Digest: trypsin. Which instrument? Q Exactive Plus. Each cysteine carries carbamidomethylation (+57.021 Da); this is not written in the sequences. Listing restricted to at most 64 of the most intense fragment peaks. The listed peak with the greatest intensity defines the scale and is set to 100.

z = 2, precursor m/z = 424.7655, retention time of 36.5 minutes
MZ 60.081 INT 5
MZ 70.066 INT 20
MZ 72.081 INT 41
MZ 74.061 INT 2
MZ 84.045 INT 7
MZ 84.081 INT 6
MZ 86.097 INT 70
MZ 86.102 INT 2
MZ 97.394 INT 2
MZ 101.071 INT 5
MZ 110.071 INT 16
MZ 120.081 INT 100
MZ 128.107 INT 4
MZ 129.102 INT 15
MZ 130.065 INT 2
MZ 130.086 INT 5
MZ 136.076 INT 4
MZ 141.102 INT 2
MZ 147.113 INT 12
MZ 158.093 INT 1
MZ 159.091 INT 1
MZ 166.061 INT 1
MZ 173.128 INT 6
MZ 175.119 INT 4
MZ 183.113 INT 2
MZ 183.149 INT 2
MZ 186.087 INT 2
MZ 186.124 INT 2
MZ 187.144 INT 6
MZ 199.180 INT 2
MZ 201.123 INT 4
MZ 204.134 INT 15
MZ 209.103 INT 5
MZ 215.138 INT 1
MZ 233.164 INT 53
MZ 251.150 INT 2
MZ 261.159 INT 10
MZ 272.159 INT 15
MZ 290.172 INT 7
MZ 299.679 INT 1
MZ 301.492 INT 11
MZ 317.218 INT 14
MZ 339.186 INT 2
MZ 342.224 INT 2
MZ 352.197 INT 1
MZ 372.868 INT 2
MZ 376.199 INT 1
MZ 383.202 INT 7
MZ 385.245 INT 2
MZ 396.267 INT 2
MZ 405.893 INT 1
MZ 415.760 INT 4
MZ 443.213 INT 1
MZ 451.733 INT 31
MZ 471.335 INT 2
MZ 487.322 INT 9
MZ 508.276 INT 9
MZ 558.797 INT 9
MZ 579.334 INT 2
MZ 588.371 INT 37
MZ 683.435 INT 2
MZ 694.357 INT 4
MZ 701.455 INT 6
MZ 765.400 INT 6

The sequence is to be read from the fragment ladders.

Precursor: m/z 424.7655; charge: 2+; neutral mass: 847.516 Da.

y-ion ladder, read starting at the C-terminus, from H2O plus a proton (19.018):
y1 147.113: +128.095 = K
y2 204.134: +57.021 = G
y3 317.218: +113.084 = L/I
y5 487.322: +170.104 = a gap, perhaps A + V, or G + L/I
y6 588.371: +101.049 = T
y7 701.455: +113.084 = L/I
MH+ minus the last y ion: 147.07 = F

That gives FLT[gap 170.104]LGK; these steps do not settle the rest. Mass does not tell L from I, so L stands for either.

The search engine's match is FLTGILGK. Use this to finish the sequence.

The gap of 170.104 is GI, calculated 170.106.
Whole peptide: calculated 847.517 Da, measured 847.516.

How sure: very high, 99%
Peak assignments: Imm-F at 120.081, Imm-L/I at 86.097, a2+ at 233.164, y6+ at 588.371, int. LTG at 272.159, y2+ at 204.134, y1-H2O+ at 129.102, y3+ at 317.218, y1+ at 147.113, b2+ at 261.159, y5+ at 487.322, Imm-K-NH3 at 84.081, int. LT-CO at 187.144, y7+ at 701.455, y1-NH3+ at 130.086, parent-H2O++ at 415.760, Imm-T at 74.061, int. LTGI at 385.245, y2-H2O+ at 186.124, y7-H2O++ at 342.224, int. LT at 215.138